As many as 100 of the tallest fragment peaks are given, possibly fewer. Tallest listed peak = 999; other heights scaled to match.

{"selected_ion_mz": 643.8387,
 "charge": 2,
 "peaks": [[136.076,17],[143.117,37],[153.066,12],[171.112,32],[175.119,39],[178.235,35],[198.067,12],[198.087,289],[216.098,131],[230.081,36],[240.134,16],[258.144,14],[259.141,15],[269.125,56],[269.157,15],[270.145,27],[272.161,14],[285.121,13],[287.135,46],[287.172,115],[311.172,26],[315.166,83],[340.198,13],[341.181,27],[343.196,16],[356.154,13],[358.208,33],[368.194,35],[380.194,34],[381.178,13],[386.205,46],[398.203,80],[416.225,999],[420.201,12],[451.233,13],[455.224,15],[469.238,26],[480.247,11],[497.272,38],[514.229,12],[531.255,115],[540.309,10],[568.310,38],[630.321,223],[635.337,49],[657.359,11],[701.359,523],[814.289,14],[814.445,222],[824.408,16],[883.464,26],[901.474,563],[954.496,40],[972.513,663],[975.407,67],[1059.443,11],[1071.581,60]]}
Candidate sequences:
* GSAVASLAVDPSGR, 99%
PTMs: none
Monoisotopic mass: 1285.6626 Da
Intensity explained: 85%
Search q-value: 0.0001
Residues the ladder does not order: G1-A3, P11-G13
Peak annotations: 143.117 [int. AV-28], 171.112 [int. AV], 175.119 [y1], 198.087 [b3-18], 216.098 [b3], 240.134 [int. SAV-18], 258.144 [int. SAV], 272.161 [int. ASL], 287.172 [a4], 315.166 [b4], 343.196 [int. ASLA], 358.208 [a5], 368.194 [b5-18], 386.205 [b5], 416.225 [y4], 455.224 [b6-18], 514.229 [y5-17], 531.255 [y5], 568.310 [b7-18], 630.321 [y6], 657.359 [b8], 701.359 [y7], 814.445 [y8], 883.464 [y9-18], 901.474 [y9], 954.496 [y10-18], 972.513 [y10], 1071.581 [y11]

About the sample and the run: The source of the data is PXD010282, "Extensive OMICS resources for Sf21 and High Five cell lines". The study covers Spodoptera frugiperda and Trichoplusia ni. Experimental condition: strain: High Five; material: cells; extract: tryptic peptides, high pH reversed-phase prefractionated; method: MaxQuant Andromeda peak list, HCD FTMS. Proteins were subjected to digestion with trypsin. Charge deconvolution was applied to those fragments whose charge was readable.